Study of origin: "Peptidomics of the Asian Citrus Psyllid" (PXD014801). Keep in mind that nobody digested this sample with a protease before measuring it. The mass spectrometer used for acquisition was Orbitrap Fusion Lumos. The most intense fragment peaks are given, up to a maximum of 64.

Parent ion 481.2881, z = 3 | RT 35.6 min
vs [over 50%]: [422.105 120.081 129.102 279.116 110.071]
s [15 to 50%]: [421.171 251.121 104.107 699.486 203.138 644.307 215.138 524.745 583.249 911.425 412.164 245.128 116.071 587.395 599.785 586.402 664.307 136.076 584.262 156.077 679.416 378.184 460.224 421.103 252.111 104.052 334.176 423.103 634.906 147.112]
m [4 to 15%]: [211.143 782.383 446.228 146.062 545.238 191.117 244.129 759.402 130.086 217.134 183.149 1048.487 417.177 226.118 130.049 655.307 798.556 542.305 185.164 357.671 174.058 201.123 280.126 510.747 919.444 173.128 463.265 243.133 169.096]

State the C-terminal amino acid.
Residue: lysine (K).

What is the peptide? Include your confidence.
[Acetyl]-MDKQVVLARVIK
P(correct): 0.99

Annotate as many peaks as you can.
{"imm(M)": 104.052, "y1-H2O": 129.102, "y1-NH3": 130.086, "a1": 146.062, "y1": 147.112, "b1": 174.058, "b3": 417.177, "b9++": 542.305, "b4": 545.238, "y5": 586.402, "y11++": 634.906, "b5": 644.307, "y6": 699.486, "y7": 798.556}

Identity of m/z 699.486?
m/z 699.486 is due to y6, that is, the last 6 residues (LARVIK), charge 1+.

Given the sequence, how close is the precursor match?
By calculation the m/z is 481.2902, which means an error of -4.3 ppm.

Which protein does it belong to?
Small ribosomal subunit protein eS28 (LOC103513573, A0A1S3D8G9), residues 1 to 12.

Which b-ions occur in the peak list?
b1, b3, b4, b5 and b9.